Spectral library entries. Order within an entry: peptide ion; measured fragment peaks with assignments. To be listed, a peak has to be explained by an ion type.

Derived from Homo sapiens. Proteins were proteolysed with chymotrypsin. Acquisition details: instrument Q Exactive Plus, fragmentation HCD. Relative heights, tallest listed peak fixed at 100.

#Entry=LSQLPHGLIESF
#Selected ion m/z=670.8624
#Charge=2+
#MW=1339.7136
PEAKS
- (101.0712 39) Imm-Q
- (102.0552 11) Imm-E
- (110.0713 9) Imm-H
- (120.0807 77) Imm-F
- (166.0859 100) y1
- (173.1281 32) a2
- (199.0708 9) int ES-H2O
- (201.1228 21) b2
- (214.1539 6) int QL-CO
- (215.1383 6) int IE-CO
- (216.0974 8) int SQ
- (217.0809 9) int ES
- (235.1079 10) y2-H2O
- (242.1491 6) int QL
- (243.1331 8) int IE
- (253.1176 70) y2
- (311.1709 20) b3-H2O
- (329.1813 19) b3
- (364.1506 7) y3-H2O
- (405.2238 14) int LPHG
- (413.2408 6) int GLIE
- (518.3091 16) int PHGLI
- (647.3503 25) int PHGLIE
- (716.3714 7) b7-NH3
- (733.3970 13) b7
- (802.4108 7) y7
- (818.4893 9) a8
- (846.4807 29) b8
- (881.4513 7) y8-H2O
- (899.4602 23) y8
- (959.5672 19) b9
- (1012.5340 7) y9
- (1088.6053 27) b10
- (1157.6255 7) b11-H2O
- (1175.6466 7) b11
- (1227.6230 9) y11
Match confidence: near certain, 99%